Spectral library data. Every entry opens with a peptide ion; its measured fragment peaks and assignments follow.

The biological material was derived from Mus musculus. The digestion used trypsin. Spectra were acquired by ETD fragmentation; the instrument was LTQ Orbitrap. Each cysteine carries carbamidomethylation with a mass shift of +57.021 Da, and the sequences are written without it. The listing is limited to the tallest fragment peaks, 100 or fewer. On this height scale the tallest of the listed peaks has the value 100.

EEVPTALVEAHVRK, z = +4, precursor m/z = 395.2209
591.815 : 100; 591.839 : 98; 583.326 : 61; 468.280 : 41 = z8^2; 646.845 : 40 = c12^2; 287.195 : 39 = z2
591.335 : 39; 583.302 : 35; 724.896 : 34 = c13^2; 490.276 : 33; 362.204 : 31 = z6^2; 644.324 : 31 = c6
731.404 : 31; 452.274 : 30; 591.311 : 30; 856.476 : 28 = c8; 386.223 : 26; 411.738 : 26 = z7^2
660.371 : 26; 159.100 : 23; 268.153 : 23; 297.683 : 23 = z5^2; 802.439 : 21; 381.237 : 19
178.279 : 19; 547.336 : 19; 985.519 : 18 = c9; 716.904 : 18 = z13^2; 915.524 : 18; 131.094 : 18 = z1
652.885 : 17 = z12^2 isotope; 593.788 : 17; 1183.628 : 16; 757.408 : 16 = c7; 276.119 : 15 = c2; 602.362 : 15
489.277 : 15; 1166.649 : 15; 581.315 : 14; 593.281 : 14; 503.799 : 14 = z9^2; 936.560 : 13 = z8+H
378.238 : 12; 694.400 : 12; 724.407 : 12 = z6+H; 434.252 : 11; 711.899 : 11; 561.303 : 11
262.164 : 11 = z4^2; 377.230 : 11; 652.383 : 11 = z12^2; 541.308 : 11; 1293.687 : 10; 1056.554 : 10 = c10
386.263 : 10 = z3; 980.551 : 10; 1183.683 : 10; 414.234 : 10; 404.250 : 10; 866.414 : 10
597.311 : 9 = c11^2; 470.248 : 9; 578.344 : 9; 487.299 : 9; 333.176 : 8; 851.506 : 8
317.218 : 8; 573.287 : 8 = c5; 659.408 : 8; 426.731 : 8; 549.834 : 7; 570.825 : 7
823.476 : 7 = z7+H; 390.718 : 7; 594.358 : 7 = z5; 1433.806 : 7 = z13+H
Confidence in the match: 0.99

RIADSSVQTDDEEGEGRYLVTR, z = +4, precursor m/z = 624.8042
936.931 : 100; 914.487 : 52; 913.984 : 34; 928.922 : 31; 928.422 : 22; 936.431 : 19
1873.865 : 19; 704.334 : 15 = z12^2; 1013.461 : 14 = c18^2; 1090.548 : 14 = c10; 1827.967 : 12; 560.314 : 11 = c5
936.487 : 11; 769.857 : 10; 969.450 : 10 = z17^2; 1219.586 : 10; 178.281 : 9; 1170.058 : 9 = c21^2
472.300 : 9 = z4; 1580.693 : 8; 646.821 : 8 = z11^2; 293.164 : 8; 1070.483 : 8 = z19^2; 159.100 : 8 = z1
1857.847 : 8; 582.300 : 8 = z10^2; 1872.861 : 7; 377.205 : 7; 919.451 : 7; 1334.615 : 7 = c12
1497.655 : 7; 178.276 : 7; 922.932 : 7; 473.282 : 6 = c4; 1205.571 : 6 = c11; 931.925 : 6 = c17^2
635.363 : 6 = z5; 1496.650 : 6; 908.429 : 6; 927.927 : 6; 1367.609 : 6; 358.256 : 6 = c3
1012.966 : 6 = z18^2; 872.397 : 6; 1119.535 : 5 = c20^2; 1408.668 : 5 = z12+H; 1856.844 : 5; 975.520 : 5 = c9
935.939 : 5; 913.930 : 5; 761.848 : 5 = z13^2; 864.403 : 5; 260.148 : 4 = z2; 915.916 : 4
506.248 : 4; 926.936 : 4; 1121.581 : 4; 936.004 : 4; 913.495 : 4; 1204.624 : 4
1135.564 : 3; 647.347 : 3 = c6; 977.962 : 3; 1120.579 : 3; 287.219 : 3 = c2; 921.419 : 3
1020.973 : 3; 907.425 : 3; 1647.843 : 3; 1855.839 : 3; 1106.000 : 3 = z20^2; 148.286 : 3
1715.763 : 3; 915.418 : 3; 931.507 : 3; 1871.923 : 3; 812.373 : 3 = z14^2; 925.934 : 3 = z16^2
712.343 : 3; 1293.639 : 3 = z11+H; 909.919 : 3; 1097.526 : 3; 1938.902 : 3 = z17+H
Confidence in the match: 0.99